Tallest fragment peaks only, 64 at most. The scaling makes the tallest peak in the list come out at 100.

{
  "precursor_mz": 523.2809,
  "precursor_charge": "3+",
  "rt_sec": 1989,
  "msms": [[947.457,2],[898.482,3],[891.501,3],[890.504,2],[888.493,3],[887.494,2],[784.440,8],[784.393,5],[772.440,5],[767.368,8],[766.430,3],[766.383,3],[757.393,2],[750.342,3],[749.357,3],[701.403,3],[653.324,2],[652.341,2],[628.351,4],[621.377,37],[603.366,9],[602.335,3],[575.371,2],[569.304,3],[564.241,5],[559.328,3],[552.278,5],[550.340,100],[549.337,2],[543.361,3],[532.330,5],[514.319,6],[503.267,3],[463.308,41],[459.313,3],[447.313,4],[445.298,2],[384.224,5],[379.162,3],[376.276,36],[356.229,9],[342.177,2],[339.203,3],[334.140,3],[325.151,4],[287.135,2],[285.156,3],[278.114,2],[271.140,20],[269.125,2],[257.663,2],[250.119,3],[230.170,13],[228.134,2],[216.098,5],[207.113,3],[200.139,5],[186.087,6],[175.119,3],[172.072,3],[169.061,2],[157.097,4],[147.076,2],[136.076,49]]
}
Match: VGNIGQTNYASSK[+229.1629] (confident)
Molecular formula: C64[13C]4H111N18[15N]O23
Mass error: +0.3 ppm
Matched intensity: 83%
From protein: (3R)-3-hydroxyacyl-CoA dehydrogenase (Hsd17b8, P50171)
Position in protein: 159-171
Precursor neutral mass: 1566.821 Da
Order not shown by the fragments: V1-G2, G5-Q6
What each peak is: 376.276: y1 | 463.308: y2 | 550.340: y3 | 621.377: y4 | 784.440: y5 | 898.482: y6 | 157.097: b2 | 271.140: b3 | 384.224: b4 | 569.304: b6 | 784.393: b8 | 947.457: b9 | 445.298: y2-H2O | 532.330: y3-H2O | 603.366: y4-H2O | 766.430: y5-H2O | 552.278: b6-NH3 | 652.341: b7-H2O | 653.324: b7-NH3 | 766.383: b8-H2O | 767.368: b8-NH3 | 356.229: a4 | 172.072: internal GN | 186.087: internal GQ | 200.139: internal NI-CO | 216.098: internal TN | 228.134: internal NI | 250.119: internal NY-CO | 269.125: internal GQT-H2O | 278.114: internal NY | 285.156: internal GNI | 287.135: internal GQT | 342.177: internal GNIG | 379.162: internal TNY | 136.076: imm Y | 230.170: tag ion

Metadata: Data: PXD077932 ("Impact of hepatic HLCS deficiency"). Material from Mus musculus was analysed. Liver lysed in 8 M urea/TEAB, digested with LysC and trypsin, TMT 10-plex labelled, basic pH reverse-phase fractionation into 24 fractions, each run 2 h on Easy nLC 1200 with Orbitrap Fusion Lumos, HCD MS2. Recorded for this sample: run type: fraction series; material: liver; genotype: Hlcs floxed; time: 24 h fasted; tmt mix: eGFP-injected control and iCre-injected Hlcs liver knockout; fraction: 19. Enzyme: trypsin. Mass spectrometer: Orbitrap Fusion Lumos. Fragmentation method: HCD.